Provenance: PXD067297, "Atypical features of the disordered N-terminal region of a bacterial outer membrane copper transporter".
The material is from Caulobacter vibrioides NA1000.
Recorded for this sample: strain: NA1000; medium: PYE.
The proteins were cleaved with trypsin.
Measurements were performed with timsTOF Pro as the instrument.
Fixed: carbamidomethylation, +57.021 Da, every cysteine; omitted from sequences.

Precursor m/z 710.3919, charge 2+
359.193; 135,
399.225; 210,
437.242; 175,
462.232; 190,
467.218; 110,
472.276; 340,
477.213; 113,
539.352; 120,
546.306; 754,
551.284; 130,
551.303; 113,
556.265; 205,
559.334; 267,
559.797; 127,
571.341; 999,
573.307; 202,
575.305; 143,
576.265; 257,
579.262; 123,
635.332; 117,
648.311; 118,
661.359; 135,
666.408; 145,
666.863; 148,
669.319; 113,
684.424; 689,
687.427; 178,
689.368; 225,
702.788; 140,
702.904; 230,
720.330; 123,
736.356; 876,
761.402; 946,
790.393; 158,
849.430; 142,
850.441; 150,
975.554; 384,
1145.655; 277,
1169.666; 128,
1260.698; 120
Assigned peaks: y6 at 573.307 | y7 +Y at 736.356 | y8 +I at 849.430 | b3 +TKE at 359.193 | b4 +L at 472.276 | b5 +V at 571.341 | b6 +I at 684.424 | b8 +YQ at 975.554 | b10 +GL at 1145.655 | y6-NH3 at 556.265 | b6-H2O at 666.408 | internal IYQG at 462.232 | y8 M+1 at 850.441
Match: TKELVIYQGLNAA, 99%
Modifications: none
Theoretical neutral mass: 1418.7769 Da
Share of listed intensity explained: 46%
Bonds covered: 7 of 12
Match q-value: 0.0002
Organism: Caulobacter vibrioides
Residues the ladder does not order: T1-E3, G9-L10, N11-A13